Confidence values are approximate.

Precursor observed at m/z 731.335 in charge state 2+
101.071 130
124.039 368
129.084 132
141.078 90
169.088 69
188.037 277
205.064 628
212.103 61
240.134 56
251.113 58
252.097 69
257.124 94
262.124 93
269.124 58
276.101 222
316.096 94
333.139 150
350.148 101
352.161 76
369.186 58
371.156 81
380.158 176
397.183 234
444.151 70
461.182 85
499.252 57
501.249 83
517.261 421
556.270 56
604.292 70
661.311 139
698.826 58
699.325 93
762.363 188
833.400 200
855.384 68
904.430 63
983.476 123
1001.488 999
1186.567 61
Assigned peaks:
imm Q	101.071
b1	205.064
b2-CH4SO	212.103
int. PAA	240.134
int. AGQ	257.124
b3-CH4SO	269.124
b2	276.101
int. PSAD	371.156
b4-CH4SO	397.183
b4-NH3	444.151
b4	461.182
y5-H2O	499.252
y11^2	501.249
y5	517.261
y12-H2O^2	556.270
y6	604.292
y7	661.311
y8	762.363
y9	833.400
y10	904.430
y11-H2O	983.476
y11	1001.488
y13	1186.567
Proposed peptide: (cam)-M(ox)AGQPAATGSPSADK (0.90)
Modifications: carbamidomethylation on the N-terminus and oxidation on M1
Elemental formula: C58H96N18O24S
Calculated mass: 1460.6566 Da
Explained intensity: 67%
Protein match: Protein C3orf33 (C3orf33, Q6P1S2)
Protein positions: 1-15
Residues the ladder does not order: G3-Q4, P11-K15

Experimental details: The sample is from Homo sapiens. The proteins had been digested by trypsin. Analysis was carried out on Q Exactive.